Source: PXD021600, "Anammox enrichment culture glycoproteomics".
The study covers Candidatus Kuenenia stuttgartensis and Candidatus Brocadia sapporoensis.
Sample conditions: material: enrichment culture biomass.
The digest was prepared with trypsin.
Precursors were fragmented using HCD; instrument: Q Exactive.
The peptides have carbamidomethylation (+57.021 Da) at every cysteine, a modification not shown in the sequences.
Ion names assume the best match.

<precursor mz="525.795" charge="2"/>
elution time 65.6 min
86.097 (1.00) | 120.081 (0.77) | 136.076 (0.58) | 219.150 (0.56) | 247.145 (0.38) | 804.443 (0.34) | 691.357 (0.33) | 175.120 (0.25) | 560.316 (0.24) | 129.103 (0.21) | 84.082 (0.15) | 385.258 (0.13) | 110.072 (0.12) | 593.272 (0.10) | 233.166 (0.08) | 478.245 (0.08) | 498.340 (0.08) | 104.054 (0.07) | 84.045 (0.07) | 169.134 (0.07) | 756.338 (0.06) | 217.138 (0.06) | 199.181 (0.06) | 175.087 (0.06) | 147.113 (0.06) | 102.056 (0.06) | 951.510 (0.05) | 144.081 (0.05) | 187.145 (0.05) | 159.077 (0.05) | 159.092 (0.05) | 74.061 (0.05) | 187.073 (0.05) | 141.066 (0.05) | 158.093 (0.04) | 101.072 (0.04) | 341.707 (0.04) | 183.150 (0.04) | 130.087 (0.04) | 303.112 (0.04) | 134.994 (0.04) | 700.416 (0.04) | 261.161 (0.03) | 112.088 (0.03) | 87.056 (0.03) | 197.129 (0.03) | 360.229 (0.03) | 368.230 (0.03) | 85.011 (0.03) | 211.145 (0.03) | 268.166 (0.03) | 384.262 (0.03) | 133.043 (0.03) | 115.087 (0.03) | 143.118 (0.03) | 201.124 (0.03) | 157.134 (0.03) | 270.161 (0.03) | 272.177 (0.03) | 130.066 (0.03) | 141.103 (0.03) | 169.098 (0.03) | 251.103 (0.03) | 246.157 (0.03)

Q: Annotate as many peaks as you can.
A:
74.061,immonium T
86.097,immonium L/I
87.056,immonium N
104.054,immonium M
112.088,immonium R-NH3
120.081,immonium F
158.093,y1-NH3
175.120,y1
219.150,a2
233.166,int. FL-CO
247.145,b2
261.161,int. FL
303.112,int. MGN
360.229,b3
560.316,y5
691.357,y6
804.443,y7
951.510,y8

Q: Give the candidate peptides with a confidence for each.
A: VFLMGNLTR
Certainty: 99%

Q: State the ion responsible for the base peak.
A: m/z 86.097 is due to immonium L/I, that is, the immonium ion of leucine or isoleucine.

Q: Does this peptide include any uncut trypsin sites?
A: There are none.

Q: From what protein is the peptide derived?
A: Single-stranded DNA-binding protein (Ssb, Q1Q7I6, Kuenenia stuttgartiensis), residues 7 to 15 (shared; other genes: 1).

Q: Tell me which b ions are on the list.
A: b2 and b3.